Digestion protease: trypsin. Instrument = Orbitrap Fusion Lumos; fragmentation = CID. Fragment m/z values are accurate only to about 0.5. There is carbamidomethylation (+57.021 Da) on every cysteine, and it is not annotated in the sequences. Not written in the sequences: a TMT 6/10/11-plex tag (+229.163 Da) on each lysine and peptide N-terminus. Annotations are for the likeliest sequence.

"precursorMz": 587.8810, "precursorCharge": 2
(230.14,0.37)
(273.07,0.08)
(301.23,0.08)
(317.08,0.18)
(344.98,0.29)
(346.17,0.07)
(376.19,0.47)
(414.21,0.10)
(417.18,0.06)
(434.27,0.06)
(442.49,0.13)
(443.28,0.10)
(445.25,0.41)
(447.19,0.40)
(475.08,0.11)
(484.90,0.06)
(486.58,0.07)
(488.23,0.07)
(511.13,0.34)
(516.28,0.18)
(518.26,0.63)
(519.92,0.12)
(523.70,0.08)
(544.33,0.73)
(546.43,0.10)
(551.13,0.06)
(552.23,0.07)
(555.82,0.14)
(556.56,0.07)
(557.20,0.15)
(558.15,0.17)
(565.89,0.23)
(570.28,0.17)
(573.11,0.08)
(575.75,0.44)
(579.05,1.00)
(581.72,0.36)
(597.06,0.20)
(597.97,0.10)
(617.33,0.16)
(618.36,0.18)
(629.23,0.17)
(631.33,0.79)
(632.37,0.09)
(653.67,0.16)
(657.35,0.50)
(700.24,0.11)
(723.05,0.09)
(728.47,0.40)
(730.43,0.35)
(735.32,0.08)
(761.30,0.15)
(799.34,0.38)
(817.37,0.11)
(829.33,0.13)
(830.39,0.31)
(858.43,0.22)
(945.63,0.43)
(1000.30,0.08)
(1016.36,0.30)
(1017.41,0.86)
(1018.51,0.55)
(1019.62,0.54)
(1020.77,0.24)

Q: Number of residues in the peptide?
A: A total of 7 residues.

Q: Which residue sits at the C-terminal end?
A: Lysine (K)

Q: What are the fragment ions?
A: 376.19 y1, 447.19 y2, 518.26 y3, 631.33 y4, 730.43 y5, 858.43 y6, 317.08 b1, 445.25 b2, 544.33 b3, 657.35 b4, 728.47 b5, 799.34 b6, 417.18 a2, 516.28 a3, 579.05 precursor-H2O++, 632.37 y4 isotope

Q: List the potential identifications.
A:
- SQVLAAK - 99%